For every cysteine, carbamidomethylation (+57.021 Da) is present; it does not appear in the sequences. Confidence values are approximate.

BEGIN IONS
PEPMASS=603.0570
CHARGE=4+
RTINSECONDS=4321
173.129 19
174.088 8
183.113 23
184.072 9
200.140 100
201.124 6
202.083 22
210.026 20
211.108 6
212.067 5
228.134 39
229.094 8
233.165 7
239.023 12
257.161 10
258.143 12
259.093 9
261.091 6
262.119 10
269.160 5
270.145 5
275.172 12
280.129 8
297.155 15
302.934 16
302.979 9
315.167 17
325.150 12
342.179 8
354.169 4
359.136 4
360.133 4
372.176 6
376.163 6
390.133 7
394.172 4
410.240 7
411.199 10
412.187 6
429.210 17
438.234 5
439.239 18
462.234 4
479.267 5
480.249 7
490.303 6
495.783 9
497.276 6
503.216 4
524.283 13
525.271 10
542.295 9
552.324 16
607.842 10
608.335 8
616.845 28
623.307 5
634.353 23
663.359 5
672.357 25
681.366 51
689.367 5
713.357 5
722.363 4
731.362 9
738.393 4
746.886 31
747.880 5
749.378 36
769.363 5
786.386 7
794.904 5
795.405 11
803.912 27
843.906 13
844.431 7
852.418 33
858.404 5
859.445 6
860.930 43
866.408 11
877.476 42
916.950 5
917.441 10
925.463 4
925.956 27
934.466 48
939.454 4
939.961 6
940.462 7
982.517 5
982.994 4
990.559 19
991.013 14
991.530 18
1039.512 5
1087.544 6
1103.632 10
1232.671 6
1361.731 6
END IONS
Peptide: NLNSLFNNMEELIKDGSSKQK
How sure: almost certain
Other possibilities: none found
Modified residues: none
Chemical formula: C102H169N29O36S
Intensity explained: 81%
Precursor neutral mass: 2408.199 Da
Ions assigned: y(2) (275.17); y(4) (490.30); y(6) (634.35); y(7) (749.38); y(8) (877.48); y(8) 2+ (439.24); y(9) (990.56); y(9) 2+ (495.78); y(10) (1103.63); y(10) 2+ (552.32); y(11) (1232.67); y(11) 2+ (616.85); y(12) (1361.73); y(12) 2+ (681.37); y(13) 2+ (746.89); y(14) 2+ (803.91); y(15) 2+ (860.93); y(16) 2+ (934.47); y(16) 3+ (623.31); y(17) 2+ (991.01); b(2) (228.13); b(3) (342.18); b(4) (429.21); b(5) (542.30); b(6) (689.37); b(8) (917.44); b(16) 2+ (916.95); y(2)-H2O (257.16); y(2)-NH3 (258.14); y(7)-H2O (731.36); y(11)-H2O 2+ (607.84); y(11)-NH3 2+ (608.34); y(12)-H2O 2+ (672.36); y(14)-H2O 2+ (794.90); y(14)-NH3 2+ (795.41); y(15)-NH3 2+ (852.42); y(16)-H2O 2+ (925.46); y(16)-NH3 2+ (925.96); b(2)-NH3 (211.11); b(3)-NH3 (325.15); b(4)-H2O (411.20); b(4)-NH3 (412.19); b(5)-H2O (524.28); b(5)-NH3 (525.27); b(7)-NH3 (786.39); a(2) (200.14); int. SL-CO (173.13); int. NS-CO (174.09); int. SL-H2O (183.11); int. NS-H2O (184.07); int. SL (201.12); int. NS (202.08); int. NN (229.09); int. EE (259.09); int. ME (261.09); int. FN (262.12); int. LNS-H2O (297.16); int. LNS (315.17); int. EEL-H2O (354.17); int. NNM (360.13); int. EEL (372.18); int. FNN (376.16); int. MEE (390.13); int. NSLF (462.23); int. MEEL (503.22)

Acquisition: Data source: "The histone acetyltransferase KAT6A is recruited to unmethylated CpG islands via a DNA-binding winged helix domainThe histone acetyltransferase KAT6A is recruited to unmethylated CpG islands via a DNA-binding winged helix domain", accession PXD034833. Sample from Homo sapiens. Experimental condition: strain: HEK293; material: cells; extract: FLAG immunoprecipitation. Proteins were proteolysed with trypsin. The mass spectrometer used was Q Exactive HF, with HCD as the fragmentation method.